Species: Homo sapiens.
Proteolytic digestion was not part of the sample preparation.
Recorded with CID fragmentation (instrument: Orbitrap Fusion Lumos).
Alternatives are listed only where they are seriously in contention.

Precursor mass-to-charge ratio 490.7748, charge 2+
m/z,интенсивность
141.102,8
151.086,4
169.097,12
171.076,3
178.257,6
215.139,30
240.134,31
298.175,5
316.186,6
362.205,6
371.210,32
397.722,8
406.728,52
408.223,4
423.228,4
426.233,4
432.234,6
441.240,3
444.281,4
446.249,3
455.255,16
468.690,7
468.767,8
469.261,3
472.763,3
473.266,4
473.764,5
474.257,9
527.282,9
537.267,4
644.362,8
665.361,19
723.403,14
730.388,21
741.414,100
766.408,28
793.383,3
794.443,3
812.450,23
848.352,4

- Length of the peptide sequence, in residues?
  Residues: 10.

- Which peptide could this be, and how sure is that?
  APAPAEKTPV (almost certain, 99%)

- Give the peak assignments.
  y2 = 215.14 | y3 = 316.19 | y4 = 444.28 | y6 = 644.36 | y7 = 741.41 | y7²⁺ = 371.21 | y8 = 812.45 | y8²⁺ = 406.73 | y9²⁺ = 455.26 | b2 = 169.10 | b3 = 240.13 | b5 = 408.22 | b6 = 537.27 | b7 = 665.36 | b8 = 766.41 | b9²⁺ = 432.23 | y3-H2O = 298.18 | y7-H2O = 723.40 | y7-H2O²⁺ = 362.21 | y8-H2O = 794.44 | y8-H2O²⁺ = 397.72 | y9-H2O²⁺ = 446.25 | b2-H2O = 151.09 | b9-H2O²⁺ = 423.23 | a2 = 141.10 | int. PAEK = 426.23 | int. PAEKT = 527.28